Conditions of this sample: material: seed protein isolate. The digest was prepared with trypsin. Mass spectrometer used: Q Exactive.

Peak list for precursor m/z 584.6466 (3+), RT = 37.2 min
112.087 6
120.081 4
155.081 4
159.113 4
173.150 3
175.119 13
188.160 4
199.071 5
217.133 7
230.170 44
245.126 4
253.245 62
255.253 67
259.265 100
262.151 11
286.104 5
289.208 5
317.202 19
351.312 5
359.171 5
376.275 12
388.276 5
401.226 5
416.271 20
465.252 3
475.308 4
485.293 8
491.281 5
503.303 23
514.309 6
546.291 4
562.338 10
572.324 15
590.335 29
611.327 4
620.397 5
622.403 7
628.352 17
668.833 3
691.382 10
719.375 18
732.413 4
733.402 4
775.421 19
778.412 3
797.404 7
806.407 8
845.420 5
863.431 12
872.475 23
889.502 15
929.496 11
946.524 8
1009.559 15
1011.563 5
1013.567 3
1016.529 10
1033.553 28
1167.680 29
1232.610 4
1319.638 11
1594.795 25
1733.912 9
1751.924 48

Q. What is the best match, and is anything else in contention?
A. {"(tmt)-SVSSESGPFNLRSR": "99%"}

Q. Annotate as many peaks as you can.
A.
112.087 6 imm. R-NH3
120.081 4 imm. F
155.081 4 int(GP)
159.113 4 n/a
173.150 3 n/a
175.119 13 y1
188.160 4 n/a
199.071 5 n/a
217.133 7 n/a
230.170 44 intact tag
245.126 4 y2-NH3
253.245 62 n/a
255.253 67 n/a
259.265 100 n/a
262.151 11 y2
286.104 5 n/a
289.208 5 a1
317.202 19 b1
351.312 5 n/a
359.171 5 int(PFN)
376.275 12 n/a
388.276 5 a2
401.226 5 y3-NH3
416.271 20 b2
465.252 3 y8-NH3(2+)
475.308 4 a3
485.293 8 b3-H2O
491.281 5 n/a
503.303 23 b3
514.309 6 y4-NH3
546.291 4 n/a
562.338 10 a4
572.324 15 b4-H2O
590.335 29 b4
611.327 4 n/a
620.397 5 n/a
622.403 7 n/a
628.352 17 y5-NH3
668.833 3 y12(2+)
691.382 10 a5
719.375 18 b5
732.413 4 n/a
733.402 4 n/a
775.421 19 y6-NH3
778.412 3 a6
797.404 7 n/a
806.407 8 b6
845.420 5 b7-H2O
863.431 12 b7
872.475 23 y7-NH3
889.502 15 y7
929.496 11 y8-NH3
946.524 8 y8
1009.559 15 n/a
1011.563 5 n/a
1013.567 3 n/a
1016.529 10 y9-NH3
1033.553 28 y9
1167.680 29 n/a
1232.610 4 y11-NH3
1319.638 11 y12-NH3
1594.795 25 n/a
1733.912 9 n/a
1751.924 48 p